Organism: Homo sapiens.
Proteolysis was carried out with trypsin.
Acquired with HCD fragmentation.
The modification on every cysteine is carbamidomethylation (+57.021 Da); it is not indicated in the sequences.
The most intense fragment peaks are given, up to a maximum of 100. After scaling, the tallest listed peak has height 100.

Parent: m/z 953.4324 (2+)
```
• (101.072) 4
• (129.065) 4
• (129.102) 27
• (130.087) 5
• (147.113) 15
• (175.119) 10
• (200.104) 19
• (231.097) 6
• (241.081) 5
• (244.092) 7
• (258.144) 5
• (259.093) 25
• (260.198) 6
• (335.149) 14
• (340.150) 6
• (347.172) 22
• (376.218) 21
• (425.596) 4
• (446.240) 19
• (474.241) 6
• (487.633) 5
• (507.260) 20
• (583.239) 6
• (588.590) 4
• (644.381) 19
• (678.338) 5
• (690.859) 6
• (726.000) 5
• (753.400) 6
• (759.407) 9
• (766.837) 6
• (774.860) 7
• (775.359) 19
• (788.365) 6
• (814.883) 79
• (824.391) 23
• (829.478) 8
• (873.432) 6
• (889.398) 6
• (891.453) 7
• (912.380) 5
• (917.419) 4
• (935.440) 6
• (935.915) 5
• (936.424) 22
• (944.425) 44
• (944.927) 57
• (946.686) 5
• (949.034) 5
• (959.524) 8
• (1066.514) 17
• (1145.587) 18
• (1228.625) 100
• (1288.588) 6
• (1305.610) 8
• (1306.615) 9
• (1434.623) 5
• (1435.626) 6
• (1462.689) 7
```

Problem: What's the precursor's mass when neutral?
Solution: 1904.850 Da = 2 × (m/z − 1.00728).

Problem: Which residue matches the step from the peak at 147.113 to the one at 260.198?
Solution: It works out to 113.085, which fits leucine or isoleucine (L/I) (residue mass 113.084).

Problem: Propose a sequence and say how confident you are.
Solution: EEVNECGESIDRNNLK, 99%

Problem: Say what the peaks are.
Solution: 147.113 -> y1; 260.198 -> y2; 644.381 -> y5; 759.407 -> y6; 959.524 -> y8; 1145.587 -> y10; 1305.610 -> y11; 774.860 -> y13++; 824.391 -> y14++; 259.093 -> b2; 129.102 -> y1-H2O; 130.087 -> y1-NH3; 1288.588 -> y11-NH3; 241.081 -> b2-H2O; 340.150 -> b3-H2O; 583.239 -> b5-H2O; 231.097 -> a2; 944.425 -> precursor-H2O++; 944.927 -> precursor-NH3++; 1306.615 -> y11 isotope

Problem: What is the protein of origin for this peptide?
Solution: Pleckstrin homology domain-containing family A member 1 (PLEKHA1, Q9HB21), residues 158 to 173.